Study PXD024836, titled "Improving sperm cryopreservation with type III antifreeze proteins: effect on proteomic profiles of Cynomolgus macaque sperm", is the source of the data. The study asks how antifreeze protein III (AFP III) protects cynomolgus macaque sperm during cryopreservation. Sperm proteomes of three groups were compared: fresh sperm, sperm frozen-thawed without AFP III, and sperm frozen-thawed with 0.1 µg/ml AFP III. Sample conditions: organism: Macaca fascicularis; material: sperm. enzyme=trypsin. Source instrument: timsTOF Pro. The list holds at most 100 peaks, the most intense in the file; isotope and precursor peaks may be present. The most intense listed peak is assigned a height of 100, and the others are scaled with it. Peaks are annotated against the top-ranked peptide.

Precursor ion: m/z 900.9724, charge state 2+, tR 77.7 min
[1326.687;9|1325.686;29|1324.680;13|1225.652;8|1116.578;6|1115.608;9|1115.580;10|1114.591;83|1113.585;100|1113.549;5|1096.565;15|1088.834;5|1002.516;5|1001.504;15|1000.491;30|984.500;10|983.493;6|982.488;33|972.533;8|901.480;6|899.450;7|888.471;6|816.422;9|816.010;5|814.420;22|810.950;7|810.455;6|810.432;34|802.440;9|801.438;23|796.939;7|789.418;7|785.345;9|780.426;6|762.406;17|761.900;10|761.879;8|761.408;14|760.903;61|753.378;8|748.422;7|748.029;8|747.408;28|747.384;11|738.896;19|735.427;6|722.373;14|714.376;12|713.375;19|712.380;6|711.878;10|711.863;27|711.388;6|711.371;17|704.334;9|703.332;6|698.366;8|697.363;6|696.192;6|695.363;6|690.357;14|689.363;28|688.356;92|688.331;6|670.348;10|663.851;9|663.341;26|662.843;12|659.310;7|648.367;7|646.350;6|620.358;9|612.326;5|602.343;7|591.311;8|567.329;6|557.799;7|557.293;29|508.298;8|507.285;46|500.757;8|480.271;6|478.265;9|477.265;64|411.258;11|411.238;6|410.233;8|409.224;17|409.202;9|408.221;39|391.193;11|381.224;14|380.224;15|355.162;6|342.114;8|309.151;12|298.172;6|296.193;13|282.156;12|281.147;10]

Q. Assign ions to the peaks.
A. y2 = 281.147, y4 = 477.265, y5 = 591.311, y6 = 688.356, y7 = 801.438, b3 = 298.172, b4 = 411.258, b7 = 713.375, b8 = 814.420, b9 = 1000.491, b10 = 1113.585, b12 = 1324.680, b5-H2O = 480.271, b7-H2O = 695.363, b9-H2O = 982.488, b10-NH3 = 1096.565, internal PVV = 296.193, internal PNP = 309.151, internal PNPV = 408.221, internal NPVV = 410.233, internal PNPVV = 507.285, internal PVLSSQ = 612.326, internal PNPV M+1 = 409.224, y4 M+1 = 478.265, y6 M+1 = 689.363, b7 M+1 = 714.376, y7 M+1 = 802.440, b9-H2O M+1 = 983.493, b10 M+1 = 1114.591

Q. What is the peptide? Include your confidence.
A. TPVLSSQTWLPNPVVY 0.98

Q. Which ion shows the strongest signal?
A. m/z 1113.585 is due to b10, that is, the first 10 residues (TPVLSSQTWL), charge 1+.